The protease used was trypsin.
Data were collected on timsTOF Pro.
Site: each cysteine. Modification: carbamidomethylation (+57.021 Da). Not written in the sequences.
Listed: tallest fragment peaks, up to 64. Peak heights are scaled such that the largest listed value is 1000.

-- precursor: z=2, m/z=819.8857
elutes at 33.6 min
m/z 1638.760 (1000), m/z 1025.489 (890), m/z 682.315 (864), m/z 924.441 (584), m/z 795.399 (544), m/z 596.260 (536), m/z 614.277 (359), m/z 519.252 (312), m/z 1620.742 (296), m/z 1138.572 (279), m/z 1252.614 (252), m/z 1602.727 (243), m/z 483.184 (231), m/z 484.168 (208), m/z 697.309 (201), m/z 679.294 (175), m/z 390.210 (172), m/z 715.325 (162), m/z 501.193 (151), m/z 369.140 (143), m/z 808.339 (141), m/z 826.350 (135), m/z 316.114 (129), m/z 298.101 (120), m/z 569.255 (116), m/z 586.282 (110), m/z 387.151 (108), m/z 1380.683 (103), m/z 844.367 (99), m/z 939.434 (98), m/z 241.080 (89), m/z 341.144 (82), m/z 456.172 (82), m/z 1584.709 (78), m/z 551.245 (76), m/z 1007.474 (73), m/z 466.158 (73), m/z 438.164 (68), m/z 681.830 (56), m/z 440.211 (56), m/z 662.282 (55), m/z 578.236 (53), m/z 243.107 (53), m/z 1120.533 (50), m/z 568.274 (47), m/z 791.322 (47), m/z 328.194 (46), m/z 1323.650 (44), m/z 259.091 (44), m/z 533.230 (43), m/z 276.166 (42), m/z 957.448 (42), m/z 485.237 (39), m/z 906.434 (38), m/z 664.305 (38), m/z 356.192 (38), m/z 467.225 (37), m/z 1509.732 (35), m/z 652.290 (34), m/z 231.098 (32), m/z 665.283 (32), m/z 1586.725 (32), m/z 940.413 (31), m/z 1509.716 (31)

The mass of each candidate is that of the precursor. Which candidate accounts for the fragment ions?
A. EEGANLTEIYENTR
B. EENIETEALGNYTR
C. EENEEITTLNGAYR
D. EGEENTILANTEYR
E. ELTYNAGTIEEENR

A, namely EEGANLTEIYENTR.

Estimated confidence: 0.99
Peak annotations: 276.166 y(2) +TR, 390.210 y(3) +N, 519.252 y(4) +E, 682.315 y(5) +Y, 795.399 y(6) +I, 924.441 y(7) +E, 1025.489 y(8) +T, 1138.572 y(9) +L, 1252.614 y(10) +N, 1323.650 y(11) +A, 1380.683 y(12) +G, 1509.716 y(13) +E, 259.091 b(2) +EE, 316.114 b(3) +G, 387.151 b(4) +A, 501.193 b(5) +N, 614.277 b(6) +L, 715.325 b(7) +T, 844.367 b(8) +E, 957.448 b(9) +I, 664.305 y(5)-H2O, 665.283 y(5)-NH3, 906.434 y(7)-H2O, 1007.474 y(8)-H2O, 681.830 y(12)-H2O++, 241.080 b(2)-H2O, 298.101 b(3)-H2O, 369.140 b(4)-H2O, 483.184 b(5)-H2O, 484.168 b(5)-NH3, 697.309 b(7)-H2O, 826.350 b(8)-H2O, 939.434 b(9)-H2O, 231.098 a(2), 586.282 a(6), 1638.760 prec, 243.107 int GAN, 356.192 int GANL